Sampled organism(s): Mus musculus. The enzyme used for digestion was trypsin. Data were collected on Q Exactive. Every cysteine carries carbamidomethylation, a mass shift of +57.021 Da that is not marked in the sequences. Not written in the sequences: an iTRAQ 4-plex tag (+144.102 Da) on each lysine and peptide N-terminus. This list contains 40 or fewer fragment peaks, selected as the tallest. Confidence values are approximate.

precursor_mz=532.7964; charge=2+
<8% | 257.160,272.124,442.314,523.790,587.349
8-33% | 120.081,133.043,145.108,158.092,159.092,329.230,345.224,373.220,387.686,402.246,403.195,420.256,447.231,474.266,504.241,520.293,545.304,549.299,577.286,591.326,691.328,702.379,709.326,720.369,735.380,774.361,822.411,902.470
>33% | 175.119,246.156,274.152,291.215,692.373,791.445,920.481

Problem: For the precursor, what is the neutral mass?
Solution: Using (m/z − 1.00728) × 2, the mass is 1063.578 Da.

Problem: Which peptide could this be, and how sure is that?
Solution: EVFAEAVR
How sure: almost certain, 99%

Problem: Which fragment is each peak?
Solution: 120.081 Imm-F; 145.108 cleaved tag; 158.092 y1-NH3; 175.119 y1; 246.156 a1; 257.160 y2-NH3; 272.124 int(AEA); 274.152 b1; 345.224 y3; 373.220 b2; 474.266 y4; 520.293 b3; 523.790 precursor-H2O++; 545.304 y5; 591.326 b4; 692.373 y6; 720.369 b5; 791.445 y7